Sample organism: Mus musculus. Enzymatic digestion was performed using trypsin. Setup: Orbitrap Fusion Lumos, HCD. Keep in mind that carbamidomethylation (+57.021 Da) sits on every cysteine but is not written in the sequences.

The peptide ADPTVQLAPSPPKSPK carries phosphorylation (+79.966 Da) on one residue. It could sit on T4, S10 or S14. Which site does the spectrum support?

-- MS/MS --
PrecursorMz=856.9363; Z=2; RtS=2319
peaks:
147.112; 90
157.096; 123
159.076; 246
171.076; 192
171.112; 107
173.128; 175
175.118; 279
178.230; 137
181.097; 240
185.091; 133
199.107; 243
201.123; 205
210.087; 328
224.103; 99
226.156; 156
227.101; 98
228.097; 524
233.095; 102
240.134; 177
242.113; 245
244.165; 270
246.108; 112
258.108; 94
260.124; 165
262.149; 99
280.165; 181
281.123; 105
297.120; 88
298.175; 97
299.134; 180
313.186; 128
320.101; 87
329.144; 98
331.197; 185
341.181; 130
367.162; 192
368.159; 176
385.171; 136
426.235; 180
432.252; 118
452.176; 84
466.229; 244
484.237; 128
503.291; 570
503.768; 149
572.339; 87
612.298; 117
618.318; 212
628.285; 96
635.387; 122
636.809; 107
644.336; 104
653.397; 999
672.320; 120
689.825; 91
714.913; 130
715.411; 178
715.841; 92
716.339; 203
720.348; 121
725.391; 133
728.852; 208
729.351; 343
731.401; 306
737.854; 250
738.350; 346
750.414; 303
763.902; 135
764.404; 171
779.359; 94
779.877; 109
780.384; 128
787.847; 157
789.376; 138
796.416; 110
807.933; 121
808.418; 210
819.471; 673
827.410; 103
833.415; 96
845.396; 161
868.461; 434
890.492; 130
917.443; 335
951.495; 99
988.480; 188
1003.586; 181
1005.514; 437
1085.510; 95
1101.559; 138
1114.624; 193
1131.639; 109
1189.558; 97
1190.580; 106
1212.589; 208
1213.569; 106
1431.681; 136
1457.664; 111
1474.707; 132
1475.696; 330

S10 fits y3 at 331.197 and y6 at 653.397; the alternative, S14, fails to. Looking at y8 at 917.443, y9 at 988.480 and y10 at 1101.559, the match is with S10, not with T4. Site = S10; peptide = ADPTVQLAPS(+79.97)PPKSPK.

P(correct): 98%
Interpreted peaks: y6 at 653.397; y8-H3PO4 at 819.471; y8 at 917.443; y2 at 244.165; a2 at 159.076; b5-H2O at 466.229; y11-NH3 at 1212.589; b4-H2O at 367.162; y9 at 988.480; y3 at 331.197; internal PTV-H2O at 280.165; y10-H3PO4 at 1003.586; internal PTVQ at 426.235; y14-H3PO4++ isotope at 715.411; y14++ isotope at 764.404; y2-H2O at 226.156; y10 at 1101.559; b4 at 385.171; y14++ at 763.902; y14-H3PO4++ at 714.913; y3-H2O at 313.186; b5 at 484.237; y6-H2O at 635.387; b6 at 612.298; b8 at 796.416; y11-H3PO4 at 1131.639; internal PTV at 298.175; y1 at 147.112